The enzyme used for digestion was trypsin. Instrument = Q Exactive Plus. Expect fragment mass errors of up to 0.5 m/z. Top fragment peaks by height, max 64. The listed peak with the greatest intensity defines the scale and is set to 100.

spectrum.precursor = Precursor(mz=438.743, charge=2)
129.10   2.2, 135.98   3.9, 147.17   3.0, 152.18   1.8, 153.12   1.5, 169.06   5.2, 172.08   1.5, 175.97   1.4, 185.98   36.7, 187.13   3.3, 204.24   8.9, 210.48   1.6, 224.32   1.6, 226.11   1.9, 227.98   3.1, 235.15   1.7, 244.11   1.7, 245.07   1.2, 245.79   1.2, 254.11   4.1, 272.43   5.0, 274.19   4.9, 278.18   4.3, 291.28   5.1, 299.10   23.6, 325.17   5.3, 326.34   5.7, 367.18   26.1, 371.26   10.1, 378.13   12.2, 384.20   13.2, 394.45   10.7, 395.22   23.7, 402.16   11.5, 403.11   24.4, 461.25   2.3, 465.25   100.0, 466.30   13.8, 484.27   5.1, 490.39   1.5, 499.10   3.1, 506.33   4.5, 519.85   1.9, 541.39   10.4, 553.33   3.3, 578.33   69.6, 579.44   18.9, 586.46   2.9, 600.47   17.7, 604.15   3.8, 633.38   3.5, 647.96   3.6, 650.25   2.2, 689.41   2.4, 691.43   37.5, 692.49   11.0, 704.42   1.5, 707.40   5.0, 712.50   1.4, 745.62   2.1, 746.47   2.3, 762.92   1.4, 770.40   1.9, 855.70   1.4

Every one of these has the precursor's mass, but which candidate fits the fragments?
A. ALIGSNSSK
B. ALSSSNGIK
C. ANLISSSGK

Selected: C, ANLISSSGK. Count of matched b and y ions: 4 for A, 4 for B and 12 for C.

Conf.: almost certain, 99%
Matched peaks:
ion	m/z
y1-H2O	129.10
y1	147.17
b2-NH3	169.06
b2	185.98
y2	204.24
y3-NH3	274.19
y3	291.28
b3	299.10
y4	378.13
a4	384.20
y8-H2O(2+) or b4-H2O	394.45
b4-NH3	395.22
y8(2+)	403.11
y5	465.25
y5 iso1	466.30
y6	578.33
y6 iso1	579.44
b6	586.46
y7	691.43
y7 iso1	692.49